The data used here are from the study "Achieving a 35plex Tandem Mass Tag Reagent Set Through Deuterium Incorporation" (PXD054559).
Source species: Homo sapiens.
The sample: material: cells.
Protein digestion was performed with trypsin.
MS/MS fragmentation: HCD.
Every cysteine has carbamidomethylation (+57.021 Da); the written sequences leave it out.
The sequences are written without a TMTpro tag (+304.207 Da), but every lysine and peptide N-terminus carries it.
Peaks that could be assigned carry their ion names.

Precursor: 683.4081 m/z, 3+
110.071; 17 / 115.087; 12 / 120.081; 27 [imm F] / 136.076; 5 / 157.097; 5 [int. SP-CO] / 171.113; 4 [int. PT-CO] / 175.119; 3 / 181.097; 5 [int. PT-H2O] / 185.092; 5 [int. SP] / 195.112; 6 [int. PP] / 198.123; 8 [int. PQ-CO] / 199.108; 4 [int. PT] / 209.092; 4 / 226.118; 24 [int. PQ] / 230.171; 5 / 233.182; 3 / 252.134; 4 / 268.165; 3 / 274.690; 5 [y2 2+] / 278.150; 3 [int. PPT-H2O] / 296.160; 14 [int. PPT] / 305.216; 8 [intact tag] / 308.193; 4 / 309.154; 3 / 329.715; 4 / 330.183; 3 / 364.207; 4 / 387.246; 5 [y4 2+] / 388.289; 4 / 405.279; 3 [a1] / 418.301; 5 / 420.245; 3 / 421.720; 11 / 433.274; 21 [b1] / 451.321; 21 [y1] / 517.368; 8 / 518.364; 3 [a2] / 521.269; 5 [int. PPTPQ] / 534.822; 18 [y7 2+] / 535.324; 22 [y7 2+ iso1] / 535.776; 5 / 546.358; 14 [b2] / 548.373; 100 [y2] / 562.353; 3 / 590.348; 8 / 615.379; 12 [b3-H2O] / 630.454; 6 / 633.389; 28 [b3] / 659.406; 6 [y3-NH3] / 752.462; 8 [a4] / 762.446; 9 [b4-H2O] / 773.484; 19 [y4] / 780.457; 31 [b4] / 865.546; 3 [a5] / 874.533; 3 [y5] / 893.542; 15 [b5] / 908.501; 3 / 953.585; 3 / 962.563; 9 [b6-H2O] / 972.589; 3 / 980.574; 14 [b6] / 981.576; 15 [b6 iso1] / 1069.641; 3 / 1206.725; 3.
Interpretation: QLSFISPPTPQPK
How sure: 0.99
Elemental formula: C83[13C]14H156N18[15N]4O25 | Calculated monoisotopic mass: 2047.1963 Da | Intensity explained: 78% | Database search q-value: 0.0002 | Protein: U4/U6 small nuclear ribonucleoprotein Prp3 (PRPF3, O43395) | Residues: 159-171 | Organism: Homo sapiens | Neutral mass: 2047.202 Da